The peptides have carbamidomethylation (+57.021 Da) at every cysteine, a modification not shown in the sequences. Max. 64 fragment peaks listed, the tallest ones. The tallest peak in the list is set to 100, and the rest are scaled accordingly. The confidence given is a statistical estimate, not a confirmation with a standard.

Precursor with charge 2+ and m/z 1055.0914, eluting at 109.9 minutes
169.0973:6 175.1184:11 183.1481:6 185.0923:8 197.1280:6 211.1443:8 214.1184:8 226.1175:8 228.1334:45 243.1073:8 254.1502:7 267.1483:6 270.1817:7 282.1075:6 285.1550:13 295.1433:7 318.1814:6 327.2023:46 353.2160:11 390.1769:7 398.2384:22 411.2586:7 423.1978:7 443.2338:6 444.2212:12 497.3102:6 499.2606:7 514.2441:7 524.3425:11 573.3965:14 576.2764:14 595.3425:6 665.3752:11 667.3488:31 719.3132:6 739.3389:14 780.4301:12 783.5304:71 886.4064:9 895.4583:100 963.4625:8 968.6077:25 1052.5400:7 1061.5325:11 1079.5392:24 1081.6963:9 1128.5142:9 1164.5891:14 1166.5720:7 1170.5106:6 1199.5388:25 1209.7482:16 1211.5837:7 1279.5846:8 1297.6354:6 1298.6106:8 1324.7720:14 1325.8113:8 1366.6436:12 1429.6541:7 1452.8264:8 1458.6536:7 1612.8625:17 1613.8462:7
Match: LNVAVCGAN(+0.98)GAIGQPLSLLLK
Conf.: high
Chemical formula: C93H161N25O28S
Calculated mass: 2108.1664 Da
Mass error: +0.9 ppm
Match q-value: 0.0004
From protein: Malate dehydrogenase (g.33273, A0A1B6GA36)
Protein positions: 38-58
Order taken from the database: L1-N2, G7-A8, G10-A11, G13-Q14, P15-L16, S17-K21
Identified fragments: 228.1334 b2, 270.1817 internal-VAV, 285.1550 internal-NVA, 327.2023 b3, 398.2384 b4, 411.2586 internal-PLSL, 497.3102 b5, 524.3425 internal-PLSLL, 573.3965 y5, 783.5304 y7, 968.6077 y9, 1081.6963 y10, 1209.7482 y12, 1324.7720 y13, 1452.8264 y15, 1612.8625 y16

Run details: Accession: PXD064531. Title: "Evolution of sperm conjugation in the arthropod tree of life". The sample was digested using trypsin. MS used: Orbitrap Fusion Lumos.